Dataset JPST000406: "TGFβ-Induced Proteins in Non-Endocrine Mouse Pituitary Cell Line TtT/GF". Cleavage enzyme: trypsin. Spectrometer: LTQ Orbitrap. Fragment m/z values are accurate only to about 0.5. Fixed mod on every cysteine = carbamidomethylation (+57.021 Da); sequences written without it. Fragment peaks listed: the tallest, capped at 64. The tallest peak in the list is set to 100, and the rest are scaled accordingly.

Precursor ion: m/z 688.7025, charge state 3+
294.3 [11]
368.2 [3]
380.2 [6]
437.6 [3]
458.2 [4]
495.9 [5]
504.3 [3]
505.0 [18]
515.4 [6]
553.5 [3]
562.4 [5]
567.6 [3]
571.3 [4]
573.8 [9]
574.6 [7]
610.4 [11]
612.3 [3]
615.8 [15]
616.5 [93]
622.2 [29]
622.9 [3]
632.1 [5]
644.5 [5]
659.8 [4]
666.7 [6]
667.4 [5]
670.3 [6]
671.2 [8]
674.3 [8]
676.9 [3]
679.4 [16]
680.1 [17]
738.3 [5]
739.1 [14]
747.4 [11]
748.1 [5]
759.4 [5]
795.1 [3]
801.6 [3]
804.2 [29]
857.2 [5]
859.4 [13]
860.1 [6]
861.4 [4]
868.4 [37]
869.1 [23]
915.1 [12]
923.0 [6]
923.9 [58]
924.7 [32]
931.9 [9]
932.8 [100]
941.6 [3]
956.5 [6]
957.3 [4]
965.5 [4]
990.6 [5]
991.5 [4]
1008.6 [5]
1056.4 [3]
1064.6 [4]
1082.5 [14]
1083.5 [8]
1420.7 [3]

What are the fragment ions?
y(4) (515.4), y(6) +DE (759.4), y(6)^2 (380.2), y(8) +K[Label:13C(6)]D (1008.6), y(8)^2 (505.0), y(9)^2 +D (562.4), y(12)^2 +QEL (747.4), y(13)^2 +I (804.2), y(14)^2 +E (868.4), y(15)^2 +Q (932.8), y(15)^3 (622.2), b(4) (458.2), b(5) +I (571.3), b(8) +QEL (941.6), b(9) +D (1056.4), b(12) +K[Label:13C(6)]DD (1420.7), b(16)^2 (956.5), y(8)-H2O (990.6), y(14)-H2O^2 (859.4), y(15)-H2O^2 or y(15)-NH3^2 (923.9), y(8)-H2O+i (991.5)

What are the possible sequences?
SIQEIQELDK[Label:13C(6)]DDESLR[Label:13C(6)]K[Label:13C(6)] (very strong)

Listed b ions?
b4, b5, b8, b9, b12 and b16.

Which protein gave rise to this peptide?
Rho GDP-dissociation inhibitor 1 (Arhgdia, Q99PT1), residues 34 to 50.

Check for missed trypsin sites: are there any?
There are none.